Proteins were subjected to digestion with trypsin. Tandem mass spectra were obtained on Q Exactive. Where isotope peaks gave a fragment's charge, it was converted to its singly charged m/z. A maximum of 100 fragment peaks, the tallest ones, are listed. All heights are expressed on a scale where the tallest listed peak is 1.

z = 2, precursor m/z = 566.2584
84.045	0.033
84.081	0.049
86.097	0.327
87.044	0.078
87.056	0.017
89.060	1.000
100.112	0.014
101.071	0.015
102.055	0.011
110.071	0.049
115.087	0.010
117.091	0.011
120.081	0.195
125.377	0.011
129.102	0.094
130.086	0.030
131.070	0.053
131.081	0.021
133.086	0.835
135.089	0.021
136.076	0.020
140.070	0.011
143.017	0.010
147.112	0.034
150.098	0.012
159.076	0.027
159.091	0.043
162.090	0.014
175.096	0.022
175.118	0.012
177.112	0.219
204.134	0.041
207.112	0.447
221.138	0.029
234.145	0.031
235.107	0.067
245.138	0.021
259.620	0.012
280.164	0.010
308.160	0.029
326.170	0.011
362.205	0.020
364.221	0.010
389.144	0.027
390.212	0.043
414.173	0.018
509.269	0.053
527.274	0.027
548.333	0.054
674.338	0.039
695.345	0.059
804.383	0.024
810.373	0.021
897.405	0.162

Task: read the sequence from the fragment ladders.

Precursor: m/z 566.2584; charge: 2+; neutral mass: 1130.502 Da.

Series: y; read from: C-terminus; start: water plus a proton (19.018):
y1 147.112: +128.094 = K
y2 234.145: +87.033 = S
y3 362.205: +128.060 = Q
y4 509.269: +147.064 = F
y5 695.345: +186.076 = W
y6 810.373: +115.028 = D
y7 897.405: +87.032 = S
MH+ minus the last y ion: 234.10 = a gap that fits A + Y, or F + S, or H + P (order open)

These singly charged ions give only part of the sequence: [gap 234.10]SDWFQSK.

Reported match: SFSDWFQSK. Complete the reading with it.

SF accounts for the 234.10 gap (calc. 234.100).
Calculated mass 1130.503 Da; observed 1130.502 Da.

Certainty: firm
Interpreted peaks: 147.11 = y1, 234.15 = y2, 362.21 = y3, 509.27 = y4, 695.35 = y5, 810.37 = y6, 897.41 = y7, 235.11 = b2, 129.10 = y1-H2O, 130.09 = y1-NH3, 207.11 = a2, 389.14 = internal SDW, 84.05 = imm. Q-NH3, 84.08 = imm. K-NH3, 101.07 = imm. Q, 120.08 = imm. F, 159.09 = imm. W